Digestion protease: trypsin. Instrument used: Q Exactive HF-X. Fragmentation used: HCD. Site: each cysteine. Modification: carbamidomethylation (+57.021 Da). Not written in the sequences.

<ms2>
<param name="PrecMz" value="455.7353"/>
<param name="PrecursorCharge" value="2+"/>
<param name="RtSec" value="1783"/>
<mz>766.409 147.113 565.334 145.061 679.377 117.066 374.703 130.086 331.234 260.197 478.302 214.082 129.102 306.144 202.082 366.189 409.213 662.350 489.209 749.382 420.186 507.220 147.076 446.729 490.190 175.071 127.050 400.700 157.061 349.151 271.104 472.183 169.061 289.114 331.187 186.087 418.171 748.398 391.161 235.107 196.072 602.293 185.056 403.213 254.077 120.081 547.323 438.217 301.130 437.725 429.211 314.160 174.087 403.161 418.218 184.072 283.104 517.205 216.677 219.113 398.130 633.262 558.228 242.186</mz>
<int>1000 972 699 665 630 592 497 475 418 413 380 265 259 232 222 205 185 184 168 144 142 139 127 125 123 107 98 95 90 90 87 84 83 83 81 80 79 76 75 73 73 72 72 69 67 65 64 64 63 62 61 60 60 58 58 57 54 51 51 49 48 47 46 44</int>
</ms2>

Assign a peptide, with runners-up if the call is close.
GSSNSFAIK
Assignment confidence: 99%

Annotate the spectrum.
{"766.409": "y7", "147.113": "y1", "565.334": "y5", "145.061": "b2", "679.377": "y6", "117.066": "a2", "374.703": "y7-H2O^2", "130.086": "y1-NH3", "331.234": "y3", "260.197": "y2", "478.302": "y4", "214.082": "b3-H2O", "129.102": "y1-H2O", "306.144": "int SFA", "202.082": "int SN", "662.350": "y6-NH3", "749.382": "y7-NH3", "420.186": "int NSFA", "147.076": "int SS-CO", "446.729": "p-H2O^2", "175.071": "int SS", "127.050": "b2-H2O", "157.061": "int SS-H2O", "349.151": "int NSF", "271.104": "int SSN-H2O", "289.114": "int SSN", "331.187": "y6-H2O^2", "748.398": "y7-H2O", "235.107": "int SF", "120.081": "imm(F)", "547.323": "y5-H2O", "174.087": "int SN-CO", "418.218": "y8-H2O^2", "184.072": "int SN-H2O", "219.113": "int FA", "633.262": "b7-H2O", "242.186": "y2-H2O"}

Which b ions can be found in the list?
b2.

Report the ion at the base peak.
The peak at m/z 766.409 is the ion y7, which here means the last 7 residues (SNSFAIK), charge 1+.